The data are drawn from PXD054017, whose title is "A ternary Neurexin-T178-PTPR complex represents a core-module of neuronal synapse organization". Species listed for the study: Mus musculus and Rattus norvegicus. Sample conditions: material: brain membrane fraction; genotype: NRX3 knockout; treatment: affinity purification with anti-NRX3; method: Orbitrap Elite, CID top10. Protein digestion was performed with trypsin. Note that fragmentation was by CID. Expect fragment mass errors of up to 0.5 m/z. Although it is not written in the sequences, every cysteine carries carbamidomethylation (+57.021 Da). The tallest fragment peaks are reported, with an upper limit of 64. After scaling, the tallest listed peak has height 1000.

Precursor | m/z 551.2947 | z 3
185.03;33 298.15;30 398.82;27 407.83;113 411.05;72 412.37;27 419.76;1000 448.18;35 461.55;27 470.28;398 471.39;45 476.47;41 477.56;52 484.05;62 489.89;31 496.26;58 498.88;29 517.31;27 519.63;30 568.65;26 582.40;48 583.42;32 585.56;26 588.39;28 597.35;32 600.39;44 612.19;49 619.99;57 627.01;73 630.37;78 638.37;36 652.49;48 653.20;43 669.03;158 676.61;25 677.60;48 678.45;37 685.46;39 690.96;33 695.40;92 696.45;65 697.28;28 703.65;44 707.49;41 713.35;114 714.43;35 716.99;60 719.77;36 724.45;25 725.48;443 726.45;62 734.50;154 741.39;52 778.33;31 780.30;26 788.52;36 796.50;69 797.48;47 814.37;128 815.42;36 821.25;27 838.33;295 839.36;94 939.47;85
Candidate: AIINSTITPNMTFTK, near certain, 99%
Formula: C73H122N18O23S
Error: -1.7 ppm
Share of listed intensity explained: 64%
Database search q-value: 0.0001
What each peak is:
185.03,b2+
298.15,b3+
407.83,b8++
419.76,y7++
470.28,y8++
496.26,y4+
600.39,b6+
669.03,y12-H2O++
695.40,b7-H2O+
713.35,b7+
714.43,b7+ 13C
725.48,y13-H2O++
734.50,y13++
741.39,y6+
814.37,b8+
815.42,b8+ 13C
838.33,y7+
839.36,y7+ 13C
939.47,y8+